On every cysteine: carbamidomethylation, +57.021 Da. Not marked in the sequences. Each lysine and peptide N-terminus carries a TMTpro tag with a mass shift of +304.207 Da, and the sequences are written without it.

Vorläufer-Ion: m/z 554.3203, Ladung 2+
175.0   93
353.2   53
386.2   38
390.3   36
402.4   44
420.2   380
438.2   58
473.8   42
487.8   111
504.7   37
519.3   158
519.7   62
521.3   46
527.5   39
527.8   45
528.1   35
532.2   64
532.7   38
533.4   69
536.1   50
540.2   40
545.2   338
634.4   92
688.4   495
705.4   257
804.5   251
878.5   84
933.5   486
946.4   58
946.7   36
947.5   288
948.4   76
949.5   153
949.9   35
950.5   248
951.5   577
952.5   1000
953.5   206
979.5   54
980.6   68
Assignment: DTIAVER
Reliability: 0.99
Competing matches: -
Molecular formula: C41[13C]7H83N11[15N]2O16
Calculated mass: 1106.6256 Da
Mass error: +0.4 ppm
Matched intensity: 39%
Bonds covered: 6 of 6
Protein: D-alanyl-D-alanine carboxypeptidase (KY5_3125c, A0A291Q9J2)
Position in protein: 245-251
Taxon: Streptomyces formicae
Fragment assignments:
175.0   93 "y1"
353.2   53 "none"
386.2   38 "y3-NH3"
390.3   36 "none"
402.4   44 "none"
420.2   380 "b1"
438.2   58 "none"
473.8   42 "none"
487.8   111 "none"
504.7   37 "none"
519.3   158 "none"
519.7   62 "none"
521.3   46 "b2"
527.5   39 "none"
527.8   45 "none"
528.1   35 "none"
532.2   64 "none"
532.7   38 "none"
533.4   69 "none"
536.1   50 "none"
540.2   40 "none"
545.2   338 "precursor-H2O²⁺"
634.4   92 "b3"
688.4   495 "y6"
705.4   257 "b4"
804.5   251 "b5"
878.5   84 "none"
933.5   486 "b6"
946.4   58 "none"
946.7   36 "none"
947.5   288 "none"
948.4   76 "none"
949.5   153 "none"
949.9   35 "none"
950.5   248 "none"
951.5   577 "none"
952.5   1000 "none"
953.5   206 "none"
979.5   54 "none"
980.6   68 "none"

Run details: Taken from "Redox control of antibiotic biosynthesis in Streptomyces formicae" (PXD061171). Material from Streptomyces formicae was analysed. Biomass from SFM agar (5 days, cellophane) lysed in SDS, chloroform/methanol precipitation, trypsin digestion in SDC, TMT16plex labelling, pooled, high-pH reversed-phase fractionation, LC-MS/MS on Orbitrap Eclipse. Conditions of this sample: material: whole-cell biomass; medium: SFM agar; time: 5 days growth. The peptides come from proteins digested with trypsin. Instrument used: Orbitrap Eclipse. Fragmentation used: CID. Fragment m/z values are accurate only to about 0.5.